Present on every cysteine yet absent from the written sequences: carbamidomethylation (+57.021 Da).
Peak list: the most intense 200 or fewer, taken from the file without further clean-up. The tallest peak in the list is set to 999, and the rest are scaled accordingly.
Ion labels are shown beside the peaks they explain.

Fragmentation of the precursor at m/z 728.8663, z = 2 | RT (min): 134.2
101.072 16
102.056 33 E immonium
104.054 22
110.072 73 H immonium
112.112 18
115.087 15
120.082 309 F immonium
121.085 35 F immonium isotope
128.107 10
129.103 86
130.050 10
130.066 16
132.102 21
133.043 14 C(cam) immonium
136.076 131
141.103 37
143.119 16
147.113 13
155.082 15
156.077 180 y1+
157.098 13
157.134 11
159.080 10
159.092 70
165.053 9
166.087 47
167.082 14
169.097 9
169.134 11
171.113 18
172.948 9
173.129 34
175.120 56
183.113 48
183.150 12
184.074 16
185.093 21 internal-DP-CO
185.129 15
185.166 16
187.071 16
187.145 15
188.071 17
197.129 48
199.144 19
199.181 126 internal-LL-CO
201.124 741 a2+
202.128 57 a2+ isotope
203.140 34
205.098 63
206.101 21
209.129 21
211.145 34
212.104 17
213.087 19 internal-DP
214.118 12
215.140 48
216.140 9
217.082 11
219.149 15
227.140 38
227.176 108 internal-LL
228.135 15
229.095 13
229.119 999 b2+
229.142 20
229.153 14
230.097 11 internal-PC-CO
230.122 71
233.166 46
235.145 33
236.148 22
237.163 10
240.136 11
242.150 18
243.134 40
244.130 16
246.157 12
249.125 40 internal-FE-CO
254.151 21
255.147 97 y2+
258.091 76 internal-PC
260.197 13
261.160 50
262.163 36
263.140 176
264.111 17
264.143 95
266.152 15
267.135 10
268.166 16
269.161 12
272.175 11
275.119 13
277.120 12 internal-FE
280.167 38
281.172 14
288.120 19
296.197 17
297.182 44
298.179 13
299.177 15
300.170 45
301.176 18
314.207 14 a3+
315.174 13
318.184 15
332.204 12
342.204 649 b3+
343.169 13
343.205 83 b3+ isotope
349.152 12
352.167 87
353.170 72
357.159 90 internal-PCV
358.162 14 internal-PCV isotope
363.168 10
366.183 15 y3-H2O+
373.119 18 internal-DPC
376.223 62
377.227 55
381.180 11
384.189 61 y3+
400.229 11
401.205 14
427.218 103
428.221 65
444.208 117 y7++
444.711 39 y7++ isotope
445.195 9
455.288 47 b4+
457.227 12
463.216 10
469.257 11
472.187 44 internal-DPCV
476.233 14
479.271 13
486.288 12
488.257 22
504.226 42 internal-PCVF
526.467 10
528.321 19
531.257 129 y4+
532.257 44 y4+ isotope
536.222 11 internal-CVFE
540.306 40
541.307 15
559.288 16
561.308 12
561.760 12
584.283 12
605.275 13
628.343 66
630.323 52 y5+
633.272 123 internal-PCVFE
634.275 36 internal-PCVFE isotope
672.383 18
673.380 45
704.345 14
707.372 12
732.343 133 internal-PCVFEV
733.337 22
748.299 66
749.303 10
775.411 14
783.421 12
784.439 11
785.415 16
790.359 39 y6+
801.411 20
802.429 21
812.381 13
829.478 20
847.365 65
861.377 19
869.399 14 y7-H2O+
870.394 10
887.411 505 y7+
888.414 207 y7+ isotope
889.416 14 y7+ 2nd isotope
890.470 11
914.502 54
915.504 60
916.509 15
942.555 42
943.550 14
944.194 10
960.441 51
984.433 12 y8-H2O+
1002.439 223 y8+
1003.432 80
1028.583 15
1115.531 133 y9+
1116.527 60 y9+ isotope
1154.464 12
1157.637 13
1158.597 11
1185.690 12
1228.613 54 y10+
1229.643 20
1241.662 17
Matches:
#1 DLLLDPCVFEVH - 0.99
PTMs: only the fixed ones
Molecular formula: C66H101N15O20S
Share of listed intensity explained: 60%
Backbone bonds with an ion: 10 of 11
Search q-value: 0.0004
Protein match: Nuclear receptor-binding protein homolog (NEMVEDRAFT_v1g237308, A7SJJ9)

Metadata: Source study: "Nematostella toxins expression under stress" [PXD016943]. The material is from Nematostella vectensis. Cleaved with trypsin. The fragmentation method was HCD, and the measurements were made on Q Exactive.